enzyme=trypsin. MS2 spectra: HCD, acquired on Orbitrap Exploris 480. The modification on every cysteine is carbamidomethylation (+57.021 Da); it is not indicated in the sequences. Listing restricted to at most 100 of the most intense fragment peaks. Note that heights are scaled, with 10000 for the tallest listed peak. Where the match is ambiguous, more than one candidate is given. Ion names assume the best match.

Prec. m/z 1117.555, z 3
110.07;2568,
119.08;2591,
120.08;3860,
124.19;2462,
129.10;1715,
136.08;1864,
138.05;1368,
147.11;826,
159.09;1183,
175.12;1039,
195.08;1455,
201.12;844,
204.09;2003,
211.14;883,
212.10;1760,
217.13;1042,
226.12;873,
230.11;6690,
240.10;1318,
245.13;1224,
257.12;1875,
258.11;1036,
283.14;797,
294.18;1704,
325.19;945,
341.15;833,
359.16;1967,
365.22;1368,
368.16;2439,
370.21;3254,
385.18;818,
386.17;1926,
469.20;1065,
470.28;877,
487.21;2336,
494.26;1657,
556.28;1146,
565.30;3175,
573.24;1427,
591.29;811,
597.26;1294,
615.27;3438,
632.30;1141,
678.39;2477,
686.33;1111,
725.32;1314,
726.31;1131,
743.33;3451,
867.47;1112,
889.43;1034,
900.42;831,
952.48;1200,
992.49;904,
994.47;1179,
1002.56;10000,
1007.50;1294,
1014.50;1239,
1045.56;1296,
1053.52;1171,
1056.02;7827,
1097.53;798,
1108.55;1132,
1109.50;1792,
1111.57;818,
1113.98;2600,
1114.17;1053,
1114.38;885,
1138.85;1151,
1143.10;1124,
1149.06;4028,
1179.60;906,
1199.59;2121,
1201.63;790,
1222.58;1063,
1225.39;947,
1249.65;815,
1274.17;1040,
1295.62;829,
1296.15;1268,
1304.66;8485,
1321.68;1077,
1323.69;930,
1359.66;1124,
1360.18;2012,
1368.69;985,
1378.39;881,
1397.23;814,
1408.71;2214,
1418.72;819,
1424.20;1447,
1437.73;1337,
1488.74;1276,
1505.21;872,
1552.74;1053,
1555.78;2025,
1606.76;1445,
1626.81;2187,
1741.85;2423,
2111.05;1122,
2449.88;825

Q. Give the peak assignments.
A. 147.11 -> y1 | 294.18 -> y2 | 365.22 -> y3 | 494.26 -> y4 | 565.30 -> y5 | 678.39 -> y6 | 1002.56 -> y9 | 1321.68 -> y12 | 1408.71 -> y13 | 1555.78 -> y14 | 1626.81 -> y15 | 1741.85 -> y16 | 1007.50 -> y19(2+) | 2111.05 -> y20 | 1056.02 -> y20(2+) | 1149.06 -> y21(2+) | 1199.59 -> y22(2+) | 1304.66 -> y24(2+) | 1368.69 -> y25(2+) | 230.11 -> b2 | 359.16 -> b3 | 487.21 -> b4 | 615.27 -> b5 | 743.33 -> b6 | 129.10 -> y1-H2O | 1296.15 -> y24-NH3(2+) | 1360.18 -> y25-NH3(2+) | 1424.20 -> y26-NH3(2+) | 1552.74 -> y28-NH3(2+) | 212.10 -> b2-H2O | 341.15 -> b3-H2O | 469.20 -> b4-H2O | 597.26 -> b5-H2O | 725.32 -> b6-H2O | 726.31 -> b6-NH3 | 1222.58 -> b10-H2O | 889.43 -> b16-H2O(2+) | 211.14 -> PL internal | 226.12 -> QP internal | 240.10 -> QE-H2O internal | 257.12 -> QQ internal | 258.11 -> QE internal | 325.19 -> PNI internal | 368.16 -> QEQ-H2O internal | 370.21 -> PSGK internal | 385.18 -> QQQ internal | 386.17 -> QEQ internal | 556.28 -> PSGKN[Deamidated]A internal | 120.08 -> imm F | 159.09 -> imm W

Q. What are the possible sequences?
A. TQEQQQPLTWPSGKN[Deamidated]AFSGFDPNIIAEAFK (0.98)

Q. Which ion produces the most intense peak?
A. The peak at m/z 1002.56 is assigned to y9, which represents the last 9 residues (PNIIAEAFK), charge 1+.

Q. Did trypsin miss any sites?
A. missed=1; after K14.

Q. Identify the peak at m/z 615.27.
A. The peak at m/z 615.27 belongs to b5, i.e. the first 5 residues (TQEQQ), charge 1+.